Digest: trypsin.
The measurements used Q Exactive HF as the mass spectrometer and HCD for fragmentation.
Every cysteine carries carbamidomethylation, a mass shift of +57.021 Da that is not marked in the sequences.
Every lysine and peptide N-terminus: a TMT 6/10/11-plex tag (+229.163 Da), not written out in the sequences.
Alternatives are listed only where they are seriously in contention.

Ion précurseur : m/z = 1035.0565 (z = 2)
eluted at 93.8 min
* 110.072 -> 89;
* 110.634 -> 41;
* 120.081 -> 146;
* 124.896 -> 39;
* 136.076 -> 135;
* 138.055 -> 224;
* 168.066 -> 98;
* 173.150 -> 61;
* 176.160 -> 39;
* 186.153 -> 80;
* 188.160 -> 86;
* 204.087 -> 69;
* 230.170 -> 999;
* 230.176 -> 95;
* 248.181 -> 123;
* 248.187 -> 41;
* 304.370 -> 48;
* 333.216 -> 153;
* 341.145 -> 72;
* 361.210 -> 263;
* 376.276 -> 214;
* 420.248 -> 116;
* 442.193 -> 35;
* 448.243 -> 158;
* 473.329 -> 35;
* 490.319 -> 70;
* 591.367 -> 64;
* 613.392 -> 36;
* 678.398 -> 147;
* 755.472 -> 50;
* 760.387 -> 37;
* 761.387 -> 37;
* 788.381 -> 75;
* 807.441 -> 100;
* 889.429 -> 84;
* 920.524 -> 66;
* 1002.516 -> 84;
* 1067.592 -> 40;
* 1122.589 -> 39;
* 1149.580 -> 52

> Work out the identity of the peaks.
376.276 = y1+ +K, 490.319 = y2+ +N, 591.367 = y3+ +T, 678.398 = y4+ +S, 807.441 = y5+ +E, 920.524 = y6+ +L, 1067.592 = y7+ +F, 361.210 = b1+ +M, 448.243 = b2+ +S, 788.381 = b5+ +PNE, 889.429 = b6+ +T, 1002.516 = b7+ +L, 1149.580 = b8+ +F, 333.216 = a1+, 420.248 = a2+, 760.387 = a5+, 341.145 = int PNE, 442.193 = int PNET, 120.081 = imm F, 230.170 = tag ion

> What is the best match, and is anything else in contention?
{"MSPNETLFLESTNK": 0.99}